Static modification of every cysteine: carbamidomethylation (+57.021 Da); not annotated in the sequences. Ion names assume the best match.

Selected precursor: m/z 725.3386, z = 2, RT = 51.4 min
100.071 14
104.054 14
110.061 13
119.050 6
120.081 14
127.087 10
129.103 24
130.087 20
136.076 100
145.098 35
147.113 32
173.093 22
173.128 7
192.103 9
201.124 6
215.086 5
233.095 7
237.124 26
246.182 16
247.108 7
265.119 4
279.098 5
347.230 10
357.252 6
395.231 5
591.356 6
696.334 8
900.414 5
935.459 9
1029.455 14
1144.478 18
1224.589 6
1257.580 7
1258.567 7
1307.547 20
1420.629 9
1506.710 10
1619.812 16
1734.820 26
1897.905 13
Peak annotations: 147.113: y1; 696.334: y7; 265.119: b2; 129.103: y1-H2O; 130.087: y1-NH3; 247.108: b2-H2O; 237.124: a2; 120.081: imm F; 136.076: imm Y
Best candidate: YTFDNIGNSFSGK
Estimated confidence: fairly confident, 90%
Elemental formula: C65H92N16O22 | Calculated mass: 1448.6572 Da | Mass error: +3.7 ppm | Bonds covered: 3 of 12 | Protein: ATPase (HMPREF9195_00282, A0AA87NRU2) | Residues: 230-242 | Order not fixed by the main ion series: Y1-T2, F3-I6, G7-G12

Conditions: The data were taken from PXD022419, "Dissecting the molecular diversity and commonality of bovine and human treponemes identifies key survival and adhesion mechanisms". Peptides were produced with trypsin as the protease. Spectra from Q Exactive.